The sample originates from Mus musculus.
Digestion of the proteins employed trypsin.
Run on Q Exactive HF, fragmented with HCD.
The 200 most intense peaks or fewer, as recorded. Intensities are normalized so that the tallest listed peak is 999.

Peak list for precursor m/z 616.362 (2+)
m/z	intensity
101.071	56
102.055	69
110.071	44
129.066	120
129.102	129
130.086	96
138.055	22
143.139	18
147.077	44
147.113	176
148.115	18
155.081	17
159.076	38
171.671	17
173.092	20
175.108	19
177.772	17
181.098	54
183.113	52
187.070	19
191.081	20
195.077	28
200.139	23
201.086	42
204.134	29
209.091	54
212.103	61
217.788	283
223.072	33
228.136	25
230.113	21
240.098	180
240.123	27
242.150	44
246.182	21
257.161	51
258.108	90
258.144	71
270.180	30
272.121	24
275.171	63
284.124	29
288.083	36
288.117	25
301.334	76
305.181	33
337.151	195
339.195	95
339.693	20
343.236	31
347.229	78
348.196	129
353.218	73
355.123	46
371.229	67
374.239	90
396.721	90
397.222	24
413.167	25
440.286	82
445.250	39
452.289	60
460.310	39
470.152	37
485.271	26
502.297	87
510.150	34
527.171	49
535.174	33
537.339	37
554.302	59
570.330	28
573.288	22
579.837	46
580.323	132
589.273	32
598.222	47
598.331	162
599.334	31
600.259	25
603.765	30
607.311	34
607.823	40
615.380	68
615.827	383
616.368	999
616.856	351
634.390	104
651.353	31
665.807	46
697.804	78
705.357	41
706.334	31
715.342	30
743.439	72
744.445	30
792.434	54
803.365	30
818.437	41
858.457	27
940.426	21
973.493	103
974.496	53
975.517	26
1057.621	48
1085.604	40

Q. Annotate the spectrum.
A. [(147.113, "y1"), (246.182, "y2"), (343.236, "y3"), (440.286, "y4"), (537.339, "y5"), (634.390, "y6"), (598.331, "b6"), (348.196, "b7^2+"), (792.434, "b8"), (396.721, "b8^2+"), (445.250, "b9^2+"), (1085.604, "b11"), (129.102, "y1-H2O"), (130.086, "y1-NH3"), (1057.621, "y11-H2O"), (580.323, "b6-H2O"), (339.195, "b7-H2O^2+"), (148.115, "y1 M+1"), (339.693, "b7-H2O^2+ M+1"), (397.222, "b8^2+ M+1"), (599.334, "b6 M+1")]

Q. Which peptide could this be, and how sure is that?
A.
#1 RAAPTTPPPPVK, probability 99%

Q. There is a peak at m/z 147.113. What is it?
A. The peak at m/z 147.113 belongs to y1, i.e. the last residue (K), charge 1+.

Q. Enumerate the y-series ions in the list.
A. y1, y2, y3, y4, y5 and y6.